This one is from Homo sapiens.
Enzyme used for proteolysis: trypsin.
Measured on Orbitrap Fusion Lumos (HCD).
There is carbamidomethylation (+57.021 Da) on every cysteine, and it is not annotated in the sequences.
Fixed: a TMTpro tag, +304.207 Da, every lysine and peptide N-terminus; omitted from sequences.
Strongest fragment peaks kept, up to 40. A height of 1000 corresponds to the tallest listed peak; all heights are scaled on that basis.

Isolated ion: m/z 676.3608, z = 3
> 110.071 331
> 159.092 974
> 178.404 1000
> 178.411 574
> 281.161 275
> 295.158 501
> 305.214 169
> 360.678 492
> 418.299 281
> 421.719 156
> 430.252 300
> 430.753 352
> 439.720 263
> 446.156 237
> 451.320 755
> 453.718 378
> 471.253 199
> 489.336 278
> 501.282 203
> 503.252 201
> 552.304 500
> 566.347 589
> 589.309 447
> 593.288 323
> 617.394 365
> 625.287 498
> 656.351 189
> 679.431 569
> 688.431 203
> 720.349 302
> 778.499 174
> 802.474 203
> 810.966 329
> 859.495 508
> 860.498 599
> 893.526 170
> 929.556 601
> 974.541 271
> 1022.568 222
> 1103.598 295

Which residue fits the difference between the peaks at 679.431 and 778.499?
Delta = 99.068; match: valine (V) (residue mass 99.068).

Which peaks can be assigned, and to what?
Imm-W (159.092) | y1 (451.320) | y2 (566.347) | y3 (679.431) | b2^2 (295.158) | b7^2 (625.287) | b3^2 (360.678) | b2 (589.309) | b4^2 (453.718) | Imm-H (110.071) | b3 (720.349) | y6 (1022.568) | b5^2 (503.252) | b3-CH4SO (656.351) | y4 (778.499) | y5 (893.526) | whole tag (305.214)

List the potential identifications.
M[Oxidation]HMWVEDVLDK
How sure: almost certain, 99%
Next best: none